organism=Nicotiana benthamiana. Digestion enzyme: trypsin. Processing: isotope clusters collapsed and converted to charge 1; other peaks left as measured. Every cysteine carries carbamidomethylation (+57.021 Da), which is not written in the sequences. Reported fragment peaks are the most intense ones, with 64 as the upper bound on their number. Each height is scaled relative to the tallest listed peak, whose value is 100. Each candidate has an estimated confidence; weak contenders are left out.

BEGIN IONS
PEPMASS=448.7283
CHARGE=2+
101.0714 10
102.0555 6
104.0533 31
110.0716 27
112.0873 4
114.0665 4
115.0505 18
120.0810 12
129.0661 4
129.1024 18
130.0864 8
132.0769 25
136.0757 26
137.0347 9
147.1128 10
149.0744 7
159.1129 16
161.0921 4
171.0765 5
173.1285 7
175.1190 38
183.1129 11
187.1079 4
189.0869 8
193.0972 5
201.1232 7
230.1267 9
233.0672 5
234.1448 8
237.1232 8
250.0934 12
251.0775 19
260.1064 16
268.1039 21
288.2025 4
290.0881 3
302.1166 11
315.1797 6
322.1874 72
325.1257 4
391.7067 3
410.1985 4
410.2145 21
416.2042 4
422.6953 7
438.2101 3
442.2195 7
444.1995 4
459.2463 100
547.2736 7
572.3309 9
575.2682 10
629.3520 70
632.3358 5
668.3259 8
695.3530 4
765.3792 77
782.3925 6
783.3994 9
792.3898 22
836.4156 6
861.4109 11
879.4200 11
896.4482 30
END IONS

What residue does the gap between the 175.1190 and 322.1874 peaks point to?
The two peaks differ by 147.0684; this matches phenylalanine (F), residue mass 147.0684.

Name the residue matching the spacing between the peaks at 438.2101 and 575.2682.
It works out to 137.0581, which fits histidine (H) (residue mass 137.0589).

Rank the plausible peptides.
1. NH[Oxidation]GIHFR: highly likely, 90%

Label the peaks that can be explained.
imm H 110.0716
imm R-NH3 112.0873
imm F 120.0810
y1 175.1190
b2-H2O 250.0934
b2-NH3 251.0775
b2 268.1039
y5 2+ 315.1797
y2 322.1874
b3 325.1257
y6 2+ 391.7067
a4 410.2145
b4 438.2101
y3-NH3 442.2195
y3 459.2463
a5 547.2736
y4 572.3309
b5 575.2682
y5 629.3520
y6-NH3 765.3792
p 896.4482

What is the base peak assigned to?
The signal at m/z 459.2463 corresponds to y3, namely the last 3 residues (HFR), charge 1+.

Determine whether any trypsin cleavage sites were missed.
The peptide contains none.

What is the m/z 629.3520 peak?
The ion y5 accounts for m/z 629.3520: the last 5 residues (GIHFR), charge 1+.

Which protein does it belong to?
Ribulose bisphosphate carboxylase large chain (rbcL, Q3C1J4, Nicotiana sylvestris), residues 306 to 312.